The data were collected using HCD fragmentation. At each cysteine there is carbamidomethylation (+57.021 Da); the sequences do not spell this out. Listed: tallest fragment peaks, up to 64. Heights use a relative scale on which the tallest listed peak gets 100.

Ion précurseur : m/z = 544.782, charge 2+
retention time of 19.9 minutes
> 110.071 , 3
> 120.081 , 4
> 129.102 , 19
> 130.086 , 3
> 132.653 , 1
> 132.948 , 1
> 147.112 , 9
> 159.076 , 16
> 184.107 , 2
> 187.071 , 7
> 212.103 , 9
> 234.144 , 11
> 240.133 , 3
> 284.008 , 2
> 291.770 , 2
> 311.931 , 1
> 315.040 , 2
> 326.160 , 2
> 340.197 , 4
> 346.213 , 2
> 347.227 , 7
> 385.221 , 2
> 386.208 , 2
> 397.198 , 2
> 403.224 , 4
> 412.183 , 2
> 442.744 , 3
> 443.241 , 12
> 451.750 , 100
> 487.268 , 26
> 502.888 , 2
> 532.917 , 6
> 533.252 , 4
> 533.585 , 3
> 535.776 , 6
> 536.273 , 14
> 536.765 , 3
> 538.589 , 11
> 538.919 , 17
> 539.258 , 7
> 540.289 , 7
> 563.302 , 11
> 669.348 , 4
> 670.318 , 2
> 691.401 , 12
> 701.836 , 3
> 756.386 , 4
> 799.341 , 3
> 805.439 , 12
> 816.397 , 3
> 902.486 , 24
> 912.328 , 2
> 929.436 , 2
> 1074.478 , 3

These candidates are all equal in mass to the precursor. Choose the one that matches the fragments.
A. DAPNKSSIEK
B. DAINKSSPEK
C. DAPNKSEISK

Pick C, DAPNKSEISK. b and y ions matched in the spectrum: 9 for A, 5 for B and 11 for C.

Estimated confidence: 0.99
Explained peaks:
- 129.102: y1-18
- 130.086: y1-17
- 147.112: y1
- 159.076: a2
- 184.107: internal-PN-28
- 187.071: b2
- 212.103: internal-PN
- 234.144: y2
- 340.197: internal-PNK
- 347.227: y3
- 403.224: y7^2+
- 442.744: y8-18^2+
- 443.241: y8-17^2+
- 451.750: y8^2+
- 487.268: y9^2+
- 535.776: precursor-18^2+
- 536.273: precursor-17^2+
- 563.302: y5
- 691.401: y6
- 805.439: y7
- 902.486: y8